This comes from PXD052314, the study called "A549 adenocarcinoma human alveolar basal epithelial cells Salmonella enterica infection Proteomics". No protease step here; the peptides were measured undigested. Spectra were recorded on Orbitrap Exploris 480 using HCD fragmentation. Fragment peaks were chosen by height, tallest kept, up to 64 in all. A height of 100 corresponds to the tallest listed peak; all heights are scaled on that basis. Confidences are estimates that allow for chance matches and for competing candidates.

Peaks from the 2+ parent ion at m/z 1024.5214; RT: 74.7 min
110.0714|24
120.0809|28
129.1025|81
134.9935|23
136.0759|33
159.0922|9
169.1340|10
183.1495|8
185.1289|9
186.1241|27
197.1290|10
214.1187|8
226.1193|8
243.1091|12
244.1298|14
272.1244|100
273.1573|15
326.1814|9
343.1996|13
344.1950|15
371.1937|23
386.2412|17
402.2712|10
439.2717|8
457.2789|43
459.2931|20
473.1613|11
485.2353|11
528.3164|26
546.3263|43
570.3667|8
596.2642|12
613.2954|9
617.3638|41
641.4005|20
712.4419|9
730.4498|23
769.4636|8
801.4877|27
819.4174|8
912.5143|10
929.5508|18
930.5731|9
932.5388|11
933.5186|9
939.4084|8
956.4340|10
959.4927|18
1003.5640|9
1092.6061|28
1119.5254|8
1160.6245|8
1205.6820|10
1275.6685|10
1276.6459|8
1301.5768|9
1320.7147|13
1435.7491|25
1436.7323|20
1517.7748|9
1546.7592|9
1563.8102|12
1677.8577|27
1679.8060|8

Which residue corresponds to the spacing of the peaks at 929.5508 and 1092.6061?
Observed difference: 163.0553. Matching residue: tyrosine (Y). Residue mass: 163.0633.

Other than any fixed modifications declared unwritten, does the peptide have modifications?
None to report.

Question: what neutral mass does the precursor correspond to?
Neutral mass: 2047.028 Da; formula: (m/z − 1.00728) × 2.

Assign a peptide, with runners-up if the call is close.
1. GDVVNQDDLYQALASGKIAA, probability 99%

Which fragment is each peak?
136.08 = Imm-Y, 185.13 = internal AL, 186.12 = internal GK, 214.12 = internal VN, 243.11 = internal NQ, 244.13 = a3, 272.12 = b3, 273.16 = internal SGK, 343.20 = a4, 344.20 = internal ASGK, 371.19 = b4, 386.24 = internal SGKI, 402.27 = y4, 459.29 = y5, 473.16 = internal NQDD, 485.24 = b5, 528.32 = y6-H2O, 546.33 = y6, 596.26 = b6-NH3, 613.30 = b6, 617.36 = y7, 712.44 = y8-H2O, 730.45 = y8, 801.49 = y9, 912.51 = y10-NH3, 929.55 = y10, 939.41 = b9-NH3, 956.43 = b9, 1092.61 = y11, 1205.68 = y12, 1301.58 = b12-NH3, 1320.71 = y13, 1435.75 = y14, 1546.76 = y15-NH3, 1563.81 = y15, 1677.86 = y16

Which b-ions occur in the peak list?
b3, b4, b5, b6 and b9.